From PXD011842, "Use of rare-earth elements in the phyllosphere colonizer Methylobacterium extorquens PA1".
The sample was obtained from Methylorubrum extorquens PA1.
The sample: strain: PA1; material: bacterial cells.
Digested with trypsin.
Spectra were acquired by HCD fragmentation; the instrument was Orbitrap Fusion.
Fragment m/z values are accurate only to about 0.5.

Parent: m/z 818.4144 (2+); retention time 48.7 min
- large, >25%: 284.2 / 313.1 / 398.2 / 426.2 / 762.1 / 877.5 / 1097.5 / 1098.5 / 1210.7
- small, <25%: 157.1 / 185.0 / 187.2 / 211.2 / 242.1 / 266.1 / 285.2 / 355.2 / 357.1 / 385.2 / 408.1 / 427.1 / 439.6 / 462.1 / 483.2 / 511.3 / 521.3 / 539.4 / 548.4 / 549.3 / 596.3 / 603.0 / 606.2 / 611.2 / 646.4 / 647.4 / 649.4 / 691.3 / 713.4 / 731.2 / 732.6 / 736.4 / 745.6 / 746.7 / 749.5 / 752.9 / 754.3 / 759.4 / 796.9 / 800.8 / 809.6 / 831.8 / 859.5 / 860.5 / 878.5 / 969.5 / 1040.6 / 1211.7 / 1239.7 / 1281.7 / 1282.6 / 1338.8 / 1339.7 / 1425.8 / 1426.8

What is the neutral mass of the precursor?
1634.814 Da, the result of (m/z minus 1.00728) times 2.

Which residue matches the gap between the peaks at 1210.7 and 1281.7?
The observed gap, 71.0, agrees with the residue mass of alanine (A), 71.0.

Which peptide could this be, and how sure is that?
IPSGAIGYPMTYTHK
Match confidence: 99%

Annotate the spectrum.
b2 (211.2), y2-H2O (266.1), y2 (284.2), b4 (355.2), y3 (385.2), a5 (398.2), b5-H2O (408.1), b5 (426.2), b5 13C (427.1), y7(2+) (439.6), a6 (511.3), b6 (539.4), y4 (548.4), b7 (596.3), y10(2+) (606.2), y5 (649.4), y13(2+) (713.4), b14(2+) (745.6), b8 (759.4), y14(2+) (762.1), p-H2O(2+) (809.6), y7-H2O (859.5), y7-NH3 (860.5), y7 (877.5), y7 13C (878.5), b10-H2O (969.5), y8 (1040.6), y9 (1097.5), y9 13C (1098.5), y10 (1210.7), y10 13C (1211.7), y11 (1281.7), y12 (1338.8), y12 13C (1339.7), y13 (1425.8), y13 13C (1426.8)

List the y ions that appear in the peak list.
y2, y3, y4, y5, y7, y8, y9, y10, y11, y12, y13 and y14.

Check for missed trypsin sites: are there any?
No missed sites.

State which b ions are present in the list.
b2, b4, b5, b6, b7, b8 and b14.

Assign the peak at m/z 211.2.
What appears at m/z 211.2 is b2, namely the first 2 residues (IP), charge 1+.